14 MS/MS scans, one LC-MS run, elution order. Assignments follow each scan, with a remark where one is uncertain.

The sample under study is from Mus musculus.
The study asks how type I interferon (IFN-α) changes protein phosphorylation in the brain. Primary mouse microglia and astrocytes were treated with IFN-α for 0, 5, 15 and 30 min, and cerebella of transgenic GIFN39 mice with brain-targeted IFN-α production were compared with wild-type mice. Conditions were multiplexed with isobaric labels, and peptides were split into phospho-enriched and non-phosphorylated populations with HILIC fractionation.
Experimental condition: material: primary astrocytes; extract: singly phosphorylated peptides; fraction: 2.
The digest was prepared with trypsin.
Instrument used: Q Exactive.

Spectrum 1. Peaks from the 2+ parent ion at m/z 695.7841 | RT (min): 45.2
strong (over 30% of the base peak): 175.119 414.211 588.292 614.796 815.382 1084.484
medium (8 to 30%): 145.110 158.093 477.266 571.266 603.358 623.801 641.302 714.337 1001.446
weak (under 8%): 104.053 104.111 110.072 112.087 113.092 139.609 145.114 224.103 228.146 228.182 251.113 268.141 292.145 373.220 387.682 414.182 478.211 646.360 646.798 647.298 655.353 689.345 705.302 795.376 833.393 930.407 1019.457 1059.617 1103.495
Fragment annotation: imm(M) 104.053, imm(R-NH3) 112.087, intact tag 145.110, y1-NH3 158.093, y1 175.119, b1 292.145, int PGMQ 414.182, b3-CH4SO 414.211, b3 478.211, y5-NH3 571.266, y5 588.292, precursor-H3PO4 2+ 646.798, precursor-H3PO4 2+ isotope 647.298, b6-H3PO4 705.302, y7-H3PO4 714.337, y8-H3PO4 815.382, y9-H3PO4 930.407, y10-H3PO4 1001.446
Putative peptide: [+144.1021]-M[+15.9949]ADTGS[+79.9663]PGMQR, confident, 98%
Chemical formula: C48[13C]3H88N16[15N]O22PS2; Bonds covered: 4 of 10

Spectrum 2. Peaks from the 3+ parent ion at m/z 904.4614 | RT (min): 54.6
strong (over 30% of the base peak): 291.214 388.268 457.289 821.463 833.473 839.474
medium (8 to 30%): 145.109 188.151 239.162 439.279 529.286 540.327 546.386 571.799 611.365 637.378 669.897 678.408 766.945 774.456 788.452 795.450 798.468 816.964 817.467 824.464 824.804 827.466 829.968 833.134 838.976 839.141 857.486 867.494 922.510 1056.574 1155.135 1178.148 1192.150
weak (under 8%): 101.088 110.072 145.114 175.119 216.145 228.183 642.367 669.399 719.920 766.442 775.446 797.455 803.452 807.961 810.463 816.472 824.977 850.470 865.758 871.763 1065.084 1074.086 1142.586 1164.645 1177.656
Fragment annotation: imm(H) 110.072, intact tag 145.109, a1 188.151, b1 216.145, y1 291.214, y2 388.268, y3-H3PO4 457.289, b4 529.286, b5 642.367, b10-H3PO4 2+ 669.399, b11-H3PO4 2+ 719.920, b12-H3PO4 2+ 788.452, b6 798.468, int PTK[+144.1021]THT 810.463, b13-H3PO4 2+ 838.976, y7-H3PO4 839.474, b7-H3PO4 867.494
Putative peptide: [+144.1021]-AQGQIRS[+79.9663]PTK[+144.1021]THTPSPTS[+79.9663]PK[+144.1021], fairly confident, 90%
Chemical formula: C102[13C]9H189N32[15N]3O39P2; Bonds covered: 6 of 19

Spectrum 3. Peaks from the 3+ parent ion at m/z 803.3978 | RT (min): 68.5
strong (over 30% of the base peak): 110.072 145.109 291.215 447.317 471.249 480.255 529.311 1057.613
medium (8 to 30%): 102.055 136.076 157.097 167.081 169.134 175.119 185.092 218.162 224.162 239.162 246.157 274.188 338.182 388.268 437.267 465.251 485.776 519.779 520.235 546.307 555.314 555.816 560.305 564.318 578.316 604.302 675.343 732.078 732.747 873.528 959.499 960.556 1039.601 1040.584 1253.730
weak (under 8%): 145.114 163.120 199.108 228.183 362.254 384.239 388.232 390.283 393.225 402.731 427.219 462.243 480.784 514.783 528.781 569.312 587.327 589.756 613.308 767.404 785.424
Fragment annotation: imm(E) 102.055, intact tag 145.109, a1 218.162, y2 2+ 224.162, b1 246.157, y1-NH3 274.188, y1 291.215, int PTLD 427.219, y6 2+ 437.267, y2 447.317, y7 2+ 480.784, y8 2+ 529.311, y6 873.528, y7 960.556, y8-H2O 1039.601, y8-NH3 1040.584, y8 1057.613, y10 1253.730
Putative peptide: [+144.1021]-TSS[+79.9663]K[+144.1021]ESS[+79.9663]PVPSPTLDRK[+144.1021], doubtful, 30% / [+144.1021]-TS[+79.9663]SK[+144.1021]ESS[+79.9663]PVPSPTLDRK[+144.1021], doubtful, 25% / [+144.1021]-TSSK[+144.1021]ES[+79.9663]S[+79.9663]PVPSPTLDRK[+144.1021], doubtful, 15% / [+144.1021]-TS[+79.9663]S[+79.9663]K[+144.1021]ESSPVPSPTLDRK[+144.1021], doubtful, 10% / another sequence or form, doubtful, 20%
Too few site-determining ions to place the modification firmly.

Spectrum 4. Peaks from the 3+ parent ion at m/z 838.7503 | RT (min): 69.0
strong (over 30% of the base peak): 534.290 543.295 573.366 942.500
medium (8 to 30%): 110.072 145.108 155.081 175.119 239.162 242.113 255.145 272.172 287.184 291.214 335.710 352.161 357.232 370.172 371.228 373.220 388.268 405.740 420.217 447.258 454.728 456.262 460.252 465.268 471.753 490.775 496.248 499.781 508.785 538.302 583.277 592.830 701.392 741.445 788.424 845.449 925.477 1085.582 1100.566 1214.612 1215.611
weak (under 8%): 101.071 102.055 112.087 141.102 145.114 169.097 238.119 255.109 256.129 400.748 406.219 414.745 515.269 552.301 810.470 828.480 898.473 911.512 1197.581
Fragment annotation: imm(Q) 101.071, imm(R-NH3) 112.087, int PA-CO 141.102, intact tag 145.108, int PG 155.081, int PA 169.097, y1 175.119, int PAS-H2O 238.119, int PGS 242.113, y2-NH3 255.145, int PAS 256.129, y2 272.172, b3-H3PO4 2+ 287.184, b4-H3PO4 2+ 335.710, int NGTP 370.172, b5-H3PO4 2+ 371.228, y3 373.220, b6-H3PO4 2+ 414.745, b5 2+ 420.217, b6-H2O 2+ 454.728, y4 460.252, b7-H3PO4 2+ 465.268, y9 2+ 471.753, b8-H3PO4 2+ 508.785, b9-H3PO4 2+ 552.301, y6 701.392, b5-H3PO4 741.445, y7 788.424, b6-H3PO4 828.480, y8 845.449, y9-NH3 925.477, y9 942.500, y11 1100.566, y12-NH3 1197.581, y12 1214.612, y12 isotope 1215.611
Putative peptide: [+144.1021]-SK[+144.1021]S[+79.9663]PASTSSVNGTPGSQLSTPR, leaning, 80% / [+144.1021]-S[+79.9663]K[+144.1021]SPASTSSVNGTPGSQLSTPR, doubtful, 20%
Too few site-determining ions to place the modification firmly.

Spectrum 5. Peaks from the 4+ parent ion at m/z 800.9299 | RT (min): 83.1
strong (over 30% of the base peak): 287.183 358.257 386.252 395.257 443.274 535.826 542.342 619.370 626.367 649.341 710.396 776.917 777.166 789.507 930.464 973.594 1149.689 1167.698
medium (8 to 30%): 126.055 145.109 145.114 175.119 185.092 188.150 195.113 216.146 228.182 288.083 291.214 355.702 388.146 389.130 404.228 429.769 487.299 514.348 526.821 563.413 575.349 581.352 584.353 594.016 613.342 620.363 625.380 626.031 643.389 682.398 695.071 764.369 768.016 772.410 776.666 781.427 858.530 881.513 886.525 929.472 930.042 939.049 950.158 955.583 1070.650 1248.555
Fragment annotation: intact tag 145.109, int PS 185.092, a1 188.150, int PP 195.113, b1 216.146, b2 287.183, y1 291.214, a3 358.257, b3 386.252, int TGND 388.146, y4 2+ 395.257, y5-H2O 2+ 429.769, b4 443.274, y6 2+ 487.299, a5 514.348, y7-H2O 2+ 526.821, y7 2+ 535.826, b5 542.342, y2 563.413, y8-H2O 2+ 575.349, int PPNK[+144.1021] 581.352, y8 2+ 584.353, y12 3+ 594.016, int PNK[+144.1021]E 613.342, b6-H2O 625.380, y13 3+ 626.367, b6 643.389, b7-H2O 682.398, int PPNK[+144.1021]E 710.396, y4 789.507, y5-H2O 858.530, y12-H2O 2+ 881.513, y13-H2O 2+ 930.042, y13 2+ 939.049, y6-H2O 955.583, y6 973.594, y7 1070.650, y8-H2O 1149.689, y8 1167.698
Putative peptide: [+144.1021]-AAVGVTGNDITT[+79.9663]PPNK[+144.1021]EPPPSPEK[+144.1021]K[+144.1021], leaning, 65% / [+144.1021]-AAVGVTGNDIT[+79.9663]TPPNK[+144.1021]EPPPSPEK[+144.1021]K[+144.1021], doubtful, 15% / [+144.1021]-AAVGVTGNDITTPPNK[+144.1021]EPPPS[+79.9663]PEK[+144.1021]K[+144.1021], doubtful, 15%
Too few site-determining ions to place the modification firmly.

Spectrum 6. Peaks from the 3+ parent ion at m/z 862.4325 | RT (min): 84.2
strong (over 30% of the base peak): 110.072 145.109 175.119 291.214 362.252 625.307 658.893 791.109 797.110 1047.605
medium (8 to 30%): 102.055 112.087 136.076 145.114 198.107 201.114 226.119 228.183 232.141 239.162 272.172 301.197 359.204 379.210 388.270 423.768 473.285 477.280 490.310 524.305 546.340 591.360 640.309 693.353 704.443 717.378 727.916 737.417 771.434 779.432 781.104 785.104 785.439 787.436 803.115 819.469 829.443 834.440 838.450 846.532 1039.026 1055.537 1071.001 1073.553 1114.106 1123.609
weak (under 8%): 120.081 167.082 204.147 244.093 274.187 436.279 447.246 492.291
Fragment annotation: imm(R-NH3) 112.087, imm(Y) 136.076, intact tag 145.109, y1-NH3 274.187, y1 291.214, y2 362.252, a2 436.279, b2-NH3 447.246, y3-NH3 473.285, y3 490.310, y7 2+ 546.340, y4 591.360, y9 2+ 658.893, y5 704.443, b5-H3PO4 717.378, y6 819.469
Putative peptide: [+144.1021]-RYPSS[+79.9663]ISSS[+79.9663]PQK[+144.1021]DLTQAK[+144.1021], doubtful, 30% / [+144.1021]-RYPS[+79.9663]SISSS[+79.9663]PQK[+144.1021]DLTQAK[+144.1021], doubtful, 20% / [+144.1021]-RYPSSIS[+79.9663]SS[+79.9663]PQK[+144.1021]DLTQAK[+144.1021], doubtful, 10% / [+144.1021]-RYPSS[+79.9663]IS[+79.9663]SSPQK[+144.1021]DLTQAK[+144.1021], doubtful, 10% / another sequence or form, doubtful, 30%
Too few site-determining ions to place the modification firmly.

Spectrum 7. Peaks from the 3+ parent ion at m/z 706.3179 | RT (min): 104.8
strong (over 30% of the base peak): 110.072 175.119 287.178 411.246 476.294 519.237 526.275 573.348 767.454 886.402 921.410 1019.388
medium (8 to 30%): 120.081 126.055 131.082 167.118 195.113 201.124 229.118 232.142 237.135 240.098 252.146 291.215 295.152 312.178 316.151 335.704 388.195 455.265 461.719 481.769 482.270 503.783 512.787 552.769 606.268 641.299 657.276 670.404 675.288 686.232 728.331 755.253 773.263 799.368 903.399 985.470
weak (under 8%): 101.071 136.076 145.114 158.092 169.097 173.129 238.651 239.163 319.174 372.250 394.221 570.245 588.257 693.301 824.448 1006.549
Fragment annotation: imm(H) 110.072, y1-NH3 158.092, int SI-CO 173.129, y1 175.119, int SI 201.124, int ID 229.118, b1 232.142, int VH 237.135, y2-NH3 295.152, y2 312.178, int SID 316.151, b2 319.174, b3-H3PO4 388.195, y3-NH3 394.221, y3 411.246, b4-H3PO4 519.237, y4 526.275, b5-H3PO4 606.268, y5 641.299, b5-H2O 686.232, b6-H3PO4 693.301, y6 728.331, b6-H2O 773.263, y7 799.368, y8 886.402, b8-H3PO4 921.410, y9 985.470, b8 1019.388
Putative peptide: [+144.1021]-SSS[+79.9663]MSSIDLVSASDDVHR, fairly confident, 90%
Chemical formula: C79[13C]3H138N24[15N]O36PS; Bonds covered: 12 of 17

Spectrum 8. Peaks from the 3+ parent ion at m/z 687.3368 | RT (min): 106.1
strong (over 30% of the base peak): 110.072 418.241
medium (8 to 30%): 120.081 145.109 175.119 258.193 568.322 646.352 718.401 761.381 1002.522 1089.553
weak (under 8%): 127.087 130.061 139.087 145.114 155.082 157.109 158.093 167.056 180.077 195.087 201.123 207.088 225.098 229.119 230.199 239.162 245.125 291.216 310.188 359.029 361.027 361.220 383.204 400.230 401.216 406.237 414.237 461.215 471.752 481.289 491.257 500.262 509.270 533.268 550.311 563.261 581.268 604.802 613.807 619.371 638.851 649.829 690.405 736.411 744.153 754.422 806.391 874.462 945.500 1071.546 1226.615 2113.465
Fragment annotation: imm(H) 110.072, int GP-CO 127.087, intact tag 145.109, int GP 155.082, y1-H2O 157.109, y1-NH3 158.093, y1 175.119, int LD-CO 201.123, int HS-H2O 207.088, int HS 225.098, int LD 229.119, a1 230.199, y2-NH3 245.125, b1 258.193, y3 361.220, y4-H2O 400.230, y4-NH3 401.216, y4 418.241, b4-H2O 481.289, b10-H3PO4 2+ 509.270, y5 533.268, b5-H3PO4 568.322, y12-H2O 2+ 604.802, y12 2+ 613.807, y6 646.352, b7-H3PO4 736.411, y7 761.381, y8 874.462, y9 945.500, y10 1002.522, y11-H2O 1071.546, y11 1089.553, y12 1226.615
Putative peptide: [+144.1021]-LGPSS[+79.9663]PAHSGALDLDGVSR, leaning, 70% / [+144.1021]-LGPS[+79.9663]SPAHSGALDLDGVSR, doubtful, 30%
Too few site-determining ions to place the modification firmly.

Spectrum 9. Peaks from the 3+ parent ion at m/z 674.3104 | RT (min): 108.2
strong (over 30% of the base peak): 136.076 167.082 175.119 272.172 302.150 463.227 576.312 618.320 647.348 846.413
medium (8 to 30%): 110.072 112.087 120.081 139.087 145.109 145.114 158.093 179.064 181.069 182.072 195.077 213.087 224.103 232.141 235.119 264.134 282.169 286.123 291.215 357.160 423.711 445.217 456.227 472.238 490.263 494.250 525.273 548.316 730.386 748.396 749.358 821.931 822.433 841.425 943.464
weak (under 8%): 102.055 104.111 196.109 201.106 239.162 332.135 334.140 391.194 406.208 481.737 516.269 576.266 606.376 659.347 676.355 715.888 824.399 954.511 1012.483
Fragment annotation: imm(E) 102.055, imm(R-NH3) 112.087, imm(Y) 136.076, intact tag 145.109, y1-NH3 158.093, y1 175.119, b1 232.141, int PMG 286.123, int PMGA 357.160, y3 391.194, b3 406.208, y8 2+ 423.711, b4-H2O 445.217, int PMGAV 456.227, b4 463.227, y9 2+ 472.238, y4 490.263, a5 548.316, b5 576.312, y6 618.320, b6 647.348, b7-H2O 730.386, b7 748.396, y7 749.358, y8 846.413, y9 943.464, y10-H3PO4 1012.483
Putative peptide: [+144.1021]-SSSGLATYS[+79.9663]PPMGAVSER, fairly confident, 90% / [+144.1021]-SSSGLATY[+79.9663]SPPMGAVSER, doubtful, 5%
Too few site-determining ions to place the modification firmly.
Chemical formula: C79[13C]3H134N22[15N]O32PS; Bonds covered: 13 of 17

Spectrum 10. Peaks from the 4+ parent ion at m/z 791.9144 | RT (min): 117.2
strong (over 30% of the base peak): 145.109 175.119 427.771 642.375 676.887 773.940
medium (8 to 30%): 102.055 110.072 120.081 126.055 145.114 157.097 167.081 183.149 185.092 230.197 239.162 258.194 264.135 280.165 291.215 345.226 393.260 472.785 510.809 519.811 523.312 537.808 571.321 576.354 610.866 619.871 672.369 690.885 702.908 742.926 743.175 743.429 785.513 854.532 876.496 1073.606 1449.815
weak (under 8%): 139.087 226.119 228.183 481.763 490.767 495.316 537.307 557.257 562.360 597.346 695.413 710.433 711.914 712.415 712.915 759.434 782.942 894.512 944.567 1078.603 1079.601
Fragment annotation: imm(E) 102.055, intact tag 145.109, int SP-CO 157.097, int SP-H2O 167.081, y1 175.119, int SP 185.092, a1 230.197, b1 258.194, b2 345.226, b5 2+ 393.260, b6-H3PO4 2+ 427.771, y7 2+ 472.785, b8-H3PO4 2+ 519.811, y8 2+ 537.307, y5 571.321, b9-H3PO4 2+ 576.354, b10-H3PO4 2+ 619.871, y10 2+ 642.375, y6 672.369, y11-H3PO4 2+ 676.887, b12-H3PO4 2+ 711.914, b12-H3PO4 2+ isotope 712.415, b12-H3PO4 2+ 2nd isotope 712.915, y13-H3PO4 2+ 773.940, b5 785.513, b6-H3PO4 854.532, y7 944.567, y8 1073.606, y12-H3PO4 1449.815
Putative peptide: [+144.1021]-LSPAK[+144.1021]S[+79.9663]PSLSPSPPS[+79.9663]PIEK[+144.1021]TPLGER, confident, 98%
Chemical formula: C126[13C]9H228N33[15N]3O46P2; Bonds covered: 9 of 24

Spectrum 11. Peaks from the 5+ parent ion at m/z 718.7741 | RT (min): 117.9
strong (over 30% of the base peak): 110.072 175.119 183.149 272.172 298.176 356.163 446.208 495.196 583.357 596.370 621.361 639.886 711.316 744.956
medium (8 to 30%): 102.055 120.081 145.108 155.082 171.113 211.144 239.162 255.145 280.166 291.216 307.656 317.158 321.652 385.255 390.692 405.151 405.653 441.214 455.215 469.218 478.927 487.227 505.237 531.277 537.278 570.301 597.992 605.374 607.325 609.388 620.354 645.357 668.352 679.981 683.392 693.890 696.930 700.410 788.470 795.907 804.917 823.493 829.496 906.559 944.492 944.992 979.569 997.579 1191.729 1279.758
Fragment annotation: imm(H) 110.072, intact tag 145.108, int PG 155.082, int GI 171.113, y1 175.119, int PL-CO 183.149, int PL 211.144, y2-NH3 255.145, y2 272.172, int SPL-H2O 280.166, int SPL 298.176, b2 317.158, b5 2+ 321.652, b6-H3PO4 2+ 356.163, y3 385.255, b6 2+ 405.151, b6 2+ isotope 405.653, b8-H3PO4 2+ 455.215, b4-H2O 487.227, b8-H2O 2+ 495.196, b4 505.237, y5 583.357, y10-H3PO4 2+ 596.370, y11-H3PO4 2+ 639.886, y10 2+ 645.357, b11-H3PO4 2+ 668.352, int PGK[+144.1021]VSS 700.410, b6-H3PO4 711.316, y13-H3PO4 2+ 744.956, y14-H3PO4 2+ 788.470, b14-H3PO4 2+ 804.917, y10-H3PO4 1191.729
Putative peptide: [+144.1021]-GDTSHS[+79.9663]PTPGK[+144.1021]VSSPLSPLSPGIK[+144.1021]S[+79.9663]PTIPR, confident, 98%
Chemical formula: C143[13C]9H255N40[15N]3O52P2; Bonds covered: 9 of 29

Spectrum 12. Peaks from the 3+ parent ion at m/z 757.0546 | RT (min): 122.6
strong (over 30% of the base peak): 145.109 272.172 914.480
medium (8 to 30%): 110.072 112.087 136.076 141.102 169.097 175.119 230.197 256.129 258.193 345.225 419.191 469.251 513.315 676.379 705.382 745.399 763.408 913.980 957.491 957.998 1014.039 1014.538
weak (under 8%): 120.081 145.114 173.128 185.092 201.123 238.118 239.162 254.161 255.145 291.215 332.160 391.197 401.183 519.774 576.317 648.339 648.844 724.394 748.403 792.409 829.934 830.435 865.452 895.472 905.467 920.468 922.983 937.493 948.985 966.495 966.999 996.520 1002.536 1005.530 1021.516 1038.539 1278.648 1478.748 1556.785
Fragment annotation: imm(R-NH3) 112.087, imm(Y) 136.076, int PA-CO 141.102, intact tag 145.109, int PA 169.097, int SL-CO 173.128, y1 175.119, int SP 185.092, int SL 201.123, a1 230.197, int SPA-H2O 238.118, y2-H2O 254.161, y2-NH3 255.145, int SPA 256.129, b1 258.193, y2 272.172, int PAY 332.160, b2 345.225, int SPAY 419.191, y4-H3PO4 469.251, b4 513.315, y10-H3PO4 2+ 519.774, y11-H3PO4 2+ 576.317, y13-H3PO4 2+ 648.339, y13-H3PO4 2+ isotope 648.844, b5 676.379, precursor-H3PO4 3+ 724.394, b6-H2O 745.399, y15-H3PO4 2+ 748.403, b6 763.408, y16-H3PO4 2+ 829.934, y16-H3PO4 2+ isotope 830.435, y17-H3PO4 2+ 865.452, y18-H3PO4 2+ 913.980, y18-H3PO4 2+ isotope 914.480, y9-H3PO4 937.493, y19-H3PO4 2+ 957.491, y19-H3PO4 2+ isotope 957.998, b9-H2O 1002.536, y10-H3PO4 1038.539
Putative peptide: [+144.1021]-LSPAYSLGSLTGASPRQS[+79.9663]PR, leaning, 80% / [+144.1021]-LSPAYSLGSLTGAS[+79.9663]PRQSPR, doubtful, 15%
Too few site-determining ions to place the modification firmly.

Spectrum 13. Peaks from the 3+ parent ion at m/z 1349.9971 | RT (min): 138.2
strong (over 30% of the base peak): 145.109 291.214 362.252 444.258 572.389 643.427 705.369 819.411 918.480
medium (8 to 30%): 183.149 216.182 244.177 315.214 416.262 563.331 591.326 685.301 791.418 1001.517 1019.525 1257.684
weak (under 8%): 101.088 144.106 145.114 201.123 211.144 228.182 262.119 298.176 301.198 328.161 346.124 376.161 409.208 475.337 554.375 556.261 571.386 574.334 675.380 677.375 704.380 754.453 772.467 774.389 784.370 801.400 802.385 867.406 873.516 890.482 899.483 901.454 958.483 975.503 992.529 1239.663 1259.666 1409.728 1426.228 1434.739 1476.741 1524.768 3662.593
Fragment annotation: intact tag 145.109, int PL-CO 183.149, int VT 201.123, int PL 211.144, a1 216.182, b1 244.177, int FN 262.119, y1 291.214, int VTP 298.176, b2 315.214, int NNV 328.161, int SEE 346.124, y2 362.252, int FNN 376.161, a3 416.262, b3 444.258, y3 475.337, y4-H2O 554.375, int PLSEE 556.261, a4 563.331, y4 572.389, int SVK[+144.1021]D 574.334, b4 591.326, y5 643.427, a5 677.375, int PLSEEE 685.301, b5 705.369, y6-H2O 754.453, y6 772.467, a6 791.418, b6-H2O 801.400, b6-NH3 802.385, b6 819.411, y7 873.516, a7 890.482, b7-NH3 901.454, b7 918.480, b8-H2O 1001.517, b8 1019.525, y11-H2O 1239.663, y11 1257.684
Putative peptide: [+144.1021]-VAEFNNVTPLSEEEVTSVK[+144.1021]DM[+15.9949]S[+79.9663]PSAETEAPLAK[+144.1021], leaning, 75% / [+144.1021]-VAEFNNVTPLS[+79.9663]EEEVTSVK[+144.1021]DM[+15.9949]SPSAETEAPLAK[+144.1021], doubtful, 10% / [+144.1021]-VAEFNNVTPLSEEEVTS[+79.9663]VK[+144.1021]DM[+15.9949]SPSAETEAPLAK[+144.1021], doubtful, 10%
Too few site-determining ions to place the modification firmly.

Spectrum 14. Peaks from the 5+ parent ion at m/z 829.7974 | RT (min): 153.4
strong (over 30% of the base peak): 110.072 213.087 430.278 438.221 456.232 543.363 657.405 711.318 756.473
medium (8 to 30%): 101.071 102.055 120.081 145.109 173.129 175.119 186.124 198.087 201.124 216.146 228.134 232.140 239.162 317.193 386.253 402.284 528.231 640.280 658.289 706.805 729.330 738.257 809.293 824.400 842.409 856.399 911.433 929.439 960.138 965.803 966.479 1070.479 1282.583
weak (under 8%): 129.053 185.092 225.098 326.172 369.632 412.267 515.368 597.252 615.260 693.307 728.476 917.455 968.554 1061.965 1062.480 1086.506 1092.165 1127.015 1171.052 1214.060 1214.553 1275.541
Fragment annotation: imm(Q) 101.071, imm(E) 102.055, imm(H) 110.072, intact tag 145.109, int LS-CO 173.129, y1 175.119, int PD-CO 185.092, int LS 201.124, int PD 213.087, b1 216.146, int HS 225.098, int LN 228.134, y2 232.140, b2 317.193, int PDL 326.172, y6 2+ 369.632, a3 402.284, b3-H2O 412.267, b3 430.278, y4-H3PO4 438.221, a4 515.368, int PDLSD 528.231, b4 543.363, int PDLSDS 615.260, y6-H3PO4 640.280, b5 657.405, y7-H3PO4 711.318, a6 728.476, y6 738.257, b6 756.473, y7 809.293, y8-H3PO4 824.400, y16-H3PO4 2+ 856.399, y9-H3PO4 911.433, b26 3+ 965.803, b8 968.554, y23-H3PO4 2+ 1214.060, y23-H3PO4 2+ isotope 1214.553, y24-H3PO4 2+ 1282.583
Putative peptide: [+144.1021]-ATLLNVPDLSDSIHSANASERDDISEIQSLASDHS[+79.9663]GR, tentative, 60% / [+144.1021]-ATLLNVPDLSDSIHSANASERDDISEIQSLAS[+79.9663]DHSGR, doubtful, 25% / another sequence or form, doubtful, 15%
Too few site-determining ions to place the modification firmly.